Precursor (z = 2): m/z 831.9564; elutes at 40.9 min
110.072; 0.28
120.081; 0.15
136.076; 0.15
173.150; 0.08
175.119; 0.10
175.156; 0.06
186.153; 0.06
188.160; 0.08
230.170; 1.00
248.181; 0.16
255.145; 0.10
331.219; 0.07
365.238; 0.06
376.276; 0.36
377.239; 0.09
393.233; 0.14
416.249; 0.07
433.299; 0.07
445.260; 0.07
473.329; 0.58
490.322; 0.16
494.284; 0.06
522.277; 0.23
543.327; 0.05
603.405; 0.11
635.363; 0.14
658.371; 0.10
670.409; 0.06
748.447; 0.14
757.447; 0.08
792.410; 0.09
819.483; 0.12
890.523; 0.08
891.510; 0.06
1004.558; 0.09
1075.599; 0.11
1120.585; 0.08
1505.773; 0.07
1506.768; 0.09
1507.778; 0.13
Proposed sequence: (tmt)-TNVNVFSELSAPR (90%)
PTMs: a TMT 6/10/11-plex tag on the N-terminus; Chemical formula: C70[13C]4H120N19[15N]O23; Matched intensity: 31%; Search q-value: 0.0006; Taxon: Homo sapiens; Order not shown by the fragments: V3-N4, F6-E8, L9-P12
Identified fragments:
- 230.170: cleaved tag
- 120.081: Imm-F
- 658.371: b4
- 255.145: y2-NH3
- 175.119: y1
- 1120.585: b8
- 757.447: b5
- 331.219: b1
- 445.260: b2
- 543.327: y5
Another precursor seems to contribute: (tmt)-YEILAANAIPK(tmt), 2+, precursor 831.01. Ions: y1 376.276, y2 473.329, b2 522.277, b3 635.363, b4 748.447, b5 819.483, b6 890.523, b7 1004.558, b8 1075.599

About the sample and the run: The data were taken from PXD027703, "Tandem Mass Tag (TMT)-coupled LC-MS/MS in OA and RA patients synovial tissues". Sample source (organism): Homo sapiens. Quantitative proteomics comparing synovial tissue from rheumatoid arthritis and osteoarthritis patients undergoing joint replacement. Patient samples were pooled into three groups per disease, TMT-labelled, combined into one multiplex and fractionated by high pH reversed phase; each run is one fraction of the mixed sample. The sample: run type: fraction series; material: synovial tissue; mixed groups: rheumatoid arthritis pools and osteoarthritis pools; extract: high pH reversed-phase peptide fraction. The sample was digested using trypsin. Spectra were recorded on Q Exactive using HCD fragmentation.